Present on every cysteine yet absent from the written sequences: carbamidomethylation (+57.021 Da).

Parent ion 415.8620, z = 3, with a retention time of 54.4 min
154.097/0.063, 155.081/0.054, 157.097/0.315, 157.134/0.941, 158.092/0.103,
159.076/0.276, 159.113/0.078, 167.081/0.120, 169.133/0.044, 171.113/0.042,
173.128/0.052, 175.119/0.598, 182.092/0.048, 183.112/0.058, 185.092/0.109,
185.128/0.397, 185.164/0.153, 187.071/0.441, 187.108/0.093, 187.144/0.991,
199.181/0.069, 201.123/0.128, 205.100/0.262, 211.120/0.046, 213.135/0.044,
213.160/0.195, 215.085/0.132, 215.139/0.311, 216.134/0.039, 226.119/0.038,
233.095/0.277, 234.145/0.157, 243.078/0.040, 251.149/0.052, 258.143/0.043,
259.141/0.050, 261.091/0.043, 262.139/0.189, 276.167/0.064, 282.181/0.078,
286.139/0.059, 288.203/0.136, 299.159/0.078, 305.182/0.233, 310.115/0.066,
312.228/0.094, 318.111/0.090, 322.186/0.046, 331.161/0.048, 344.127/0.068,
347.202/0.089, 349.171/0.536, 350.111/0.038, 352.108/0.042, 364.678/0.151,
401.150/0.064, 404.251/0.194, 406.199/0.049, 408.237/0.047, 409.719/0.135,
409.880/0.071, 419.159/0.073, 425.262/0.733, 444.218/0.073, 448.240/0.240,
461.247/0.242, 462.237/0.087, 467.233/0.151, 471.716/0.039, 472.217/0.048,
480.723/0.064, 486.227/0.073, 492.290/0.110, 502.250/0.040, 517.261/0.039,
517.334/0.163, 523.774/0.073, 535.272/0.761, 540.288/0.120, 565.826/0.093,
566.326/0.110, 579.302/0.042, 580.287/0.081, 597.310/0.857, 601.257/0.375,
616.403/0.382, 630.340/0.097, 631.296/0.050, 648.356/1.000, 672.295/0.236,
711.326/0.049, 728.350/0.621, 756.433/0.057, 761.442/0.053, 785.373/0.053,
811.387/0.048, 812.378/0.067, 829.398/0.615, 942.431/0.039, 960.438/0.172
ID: VGEMTMGDHLR (confidence 99%)
Mods: none; Theoretical neutral mass: 1244.5642 Da; Precursor error: -0.0 ppm; Explained intensity: 30%; Bonds covered: 9 of 10; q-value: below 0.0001; Order not shown by the fragments: V1-G2
Annotation: y(5) at 597.310, y(3) at 425.262, y(6) at 728.350, y(7) at 829.398, y(1) at 175.119, b(2) at 157.097, y(8) at 960.438, y(6)++ at 364.678, y(2) at 288.203, y(4) at 540.288, y(1)-NH3 at 158.092, int GEM at 318.111, y(5)-NH3 at 580.287, y(5)++ at 299.159, int GEMT at 419.159, y(7)-NH3 at 812.378, int GDH at 310.115, y(8)++ at 480.723, b(3) at 286.139, y(7)-H2O++ at 406.199, y(6)-NH3 at 711.326, y(7)-H2O at 811.387, y(3)-NH3 at 408.237, y(3)++ at 213.135, a(3) at 258.143, y(5)-H2O at 579.302, y(8)-H2O at 942.431, y(8)-H2O++ at 471.716
Further peaks fit a co-eluting peptide: DRVDDALNATR, charge 3, m/z 415.88; its peaks: y(2) at 276.167, y(3) at 347.202, y(4) at 461.247, b(4) at 486.227, b(5) at 601.257, b(6) at 672.295, b(7) at 785.373

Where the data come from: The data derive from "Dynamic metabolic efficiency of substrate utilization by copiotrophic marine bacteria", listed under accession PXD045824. Organisms in this study: Alteromonas macleodii and Ruegeria pomeroyi DSS-3. Conditions of this sample: strain: DSS-3; material: cells; medium: glucose + acetate. Digestion protease: trypsin. Instrument for these spectra: Orbitrap Fusion.